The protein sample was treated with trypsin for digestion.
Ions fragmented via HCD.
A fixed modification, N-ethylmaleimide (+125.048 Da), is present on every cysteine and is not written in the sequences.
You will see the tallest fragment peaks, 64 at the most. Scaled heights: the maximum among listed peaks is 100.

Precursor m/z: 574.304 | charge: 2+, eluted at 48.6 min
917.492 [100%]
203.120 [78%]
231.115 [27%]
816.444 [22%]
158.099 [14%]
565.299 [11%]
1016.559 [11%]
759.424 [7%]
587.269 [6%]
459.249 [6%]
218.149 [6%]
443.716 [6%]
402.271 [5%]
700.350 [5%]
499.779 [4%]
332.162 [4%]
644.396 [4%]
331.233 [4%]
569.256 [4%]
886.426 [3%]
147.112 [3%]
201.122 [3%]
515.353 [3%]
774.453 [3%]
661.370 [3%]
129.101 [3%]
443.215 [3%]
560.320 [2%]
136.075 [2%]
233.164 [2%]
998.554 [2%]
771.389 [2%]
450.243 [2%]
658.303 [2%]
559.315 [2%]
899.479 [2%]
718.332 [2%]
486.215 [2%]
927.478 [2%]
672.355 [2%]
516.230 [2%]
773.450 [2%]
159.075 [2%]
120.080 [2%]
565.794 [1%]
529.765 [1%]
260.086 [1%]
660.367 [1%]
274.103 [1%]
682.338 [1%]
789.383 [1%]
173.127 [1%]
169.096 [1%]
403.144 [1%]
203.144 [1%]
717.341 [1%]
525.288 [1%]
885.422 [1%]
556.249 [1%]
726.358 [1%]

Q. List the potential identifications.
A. MVTGDQ(deam)LAIAK
Certainty: 0.99
Not ruled out: nothing close

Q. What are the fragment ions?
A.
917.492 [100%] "y9"
203.120 [78%] "a2"
231.115 [27%] "b2"
816.444 [22%] "y8"
158.099 [14%] "unknown"
565.299 [11%] "precursor-H2O++"
1016.559 [11%] "y10"
759.424 [7%] "y7"
587.269 [6%] "unknown"
459.249 [6%] "y9++"
218.149 [6%] "y2"
443.716 [6%] "unknown"
402.271 [5%] "y4"
700.350 [5%] "unknown"
499.779 [4%] "y10-H2O++"
332.162 [4%] "b3"
644.396 [4%] "y6"
331.233 [4%] "y3"
569.256 [4%] "unknown"
886.426 [3%] "unknown"
147.112 [3%] "y1"
201.122 [3%] "y2-NH3"
515.353 [3%] "y5"
774.453 [3%] "unknown"
661.370 [3%] "unknown"
129.101 [3%] "y1-H2O"
443.215 [3%] "unknown"
560.320 [2%] "unknown"
136.075 [2%] "unknown"
233.164 [2%] "unknown"
998.554 [2%] "y10-H2O"
771.389 [2%] "unknown"
450.243 [2%] "y9-H2O++"
658.303 [2%] "unknown"
559.315 [2%] "unknown"
899.479 [2%] "y9-H2O"
718.332 [2%] "unknown"
486.215 [2%] "unknown"
927.478 [2%] "unknown"
672.355 [2%] "unknown"
516.230 [2%] "unknown"
773.450 [2%] "unknown"
159.075 [2%] "int. TG"
120.080 [2%] "unknown"
565.794 [1%] "precursor-NH3++"
529.765 [1%] "unknown"
260.086 [1%] "unknown"
660.367 [1%] "unknown"
274.103 [1%] "int. TGD"
682.338 [1%] "unknown"
789.383 [1%] "unknown"
173.127 [1%] "unknown"
169.096 [1%] "unknown"
403.144 [1%] "int. TGDQ(deam)"
203.144 [1%] "unknown"
717.341 [1%] "unknown"
525.288 [1%] "unknown"
885.422 [1%] "unknown"
556.249 [1%] "unknown"
726.358 [1%] "unknown"

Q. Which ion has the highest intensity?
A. m/z 917.492 is y9: the last 9 residues (TGDQLAIAK), charge 1+.

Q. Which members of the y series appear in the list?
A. y1, y2, y3, y4, y5, y6, y7, y8, y9 and y10.

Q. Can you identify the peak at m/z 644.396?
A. The signal at m/z 644.396 is annotated y6: the last 6 residues (QLAIAK), charge 1+.